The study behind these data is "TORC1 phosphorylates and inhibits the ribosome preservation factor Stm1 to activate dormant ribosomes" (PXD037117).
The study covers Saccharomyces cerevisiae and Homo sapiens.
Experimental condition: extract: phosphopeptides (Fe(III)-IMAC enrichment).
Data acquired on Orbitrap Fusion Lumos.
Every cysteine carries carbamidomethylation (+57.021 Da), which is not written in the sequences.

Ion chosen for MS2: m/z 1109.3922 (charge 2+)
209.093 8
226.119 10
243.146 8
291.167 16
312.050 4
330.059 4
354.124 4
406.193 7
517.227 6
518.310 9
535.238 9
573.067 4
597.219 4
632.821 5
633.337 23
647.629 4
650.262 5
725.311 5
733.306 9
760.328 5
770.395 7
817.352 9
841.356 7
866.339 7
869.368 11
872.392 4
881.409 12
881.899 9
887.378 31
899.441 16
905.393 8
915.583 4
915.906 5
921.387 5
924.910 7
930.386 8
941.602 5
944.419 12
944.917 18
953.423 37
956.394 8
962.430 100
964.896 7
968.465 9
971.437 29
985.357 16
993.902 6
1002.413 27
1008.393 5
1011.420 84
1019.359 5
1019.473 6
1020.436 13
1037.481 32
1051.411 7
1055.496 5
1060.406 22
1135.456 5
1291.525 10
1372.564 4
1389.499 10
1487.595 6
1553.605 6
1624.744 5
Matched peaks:
- 291.167: y3
- 406.193: y4
- 535.238: y5
- 650.262: y6
- 985.357: y9
- 243.146: b2
- 518.310: b4
- 633.337: b5
- 770.395: b6
- 899.441: b7
- 517.227: y5-H2O
- 733.306: y7-H3PO4
- 887.378: y9-H3PO4
- 226.119: b2-NH3
- 968.465: b8-H3PO4
- 1135.456: b9-H3PO4
- 1019.359: b16-H2O^2+
- 1060.406: prec-H3PO4^2+
Ranked matches:
1. NKKFDHES(+79.97)S(+79.97)PGT(+79.97)DEDKSG: 99%
Modifications: phosphorylation on S8, phosphorylation on S9 and phosphorylation on T12 | Calculated monoisotopic mass: 2216.7702 Da | Share of listed intensity explained: 27% | Cleavages seen: 10 of 17 | Precursor neutral mass: 2216.770 Da | Residues the ladder does not order: N1-K2, K3-F4, P10-T12, K16-G18